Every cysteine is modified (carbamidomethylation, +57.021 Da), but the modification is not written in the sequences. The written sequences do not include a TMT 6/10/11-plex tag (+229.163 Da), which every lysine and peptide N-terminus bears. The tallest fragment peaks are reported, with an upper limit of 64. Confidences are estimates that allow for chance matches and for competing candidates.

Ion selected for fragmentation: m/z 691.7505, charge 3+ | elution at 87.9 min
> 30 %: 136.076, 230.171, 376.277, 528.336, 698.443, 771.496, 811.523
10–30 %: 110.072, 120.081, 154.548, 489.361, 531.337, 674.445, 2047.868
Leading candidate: GLQLGLLYNTPNALK
Probability correct: 99%
PTMs: only the fixed ones
Theoretical neutral mass: 2072.2400 Da
Matched intensity: 86%
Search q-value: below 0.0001
Protein match: Enoyl-CoA delta isomerase 1, mitochondrial (eci1, A0A8M1P1C1)
Organism: Danio rerio
Observed mass: 2072.230 Da
What each peak is: 136.076 = Imm-Y | 230.171 = cleaved tag | 376.277 = y1 | 489.361 = y2 | 528.336 = b3 | 674.445 = y4 | 698.443 = b5 | 771.496 = y5 | 811.523 = b6

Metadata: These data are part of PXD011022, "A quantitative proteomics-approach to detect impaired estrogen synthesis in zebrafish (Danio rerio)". The biological material was derived from Danio rerio. Recorded for this sample: material: testis; time: 21 days exposure. Digestion enzyme: trypsin. Instrument used: Q Exactive.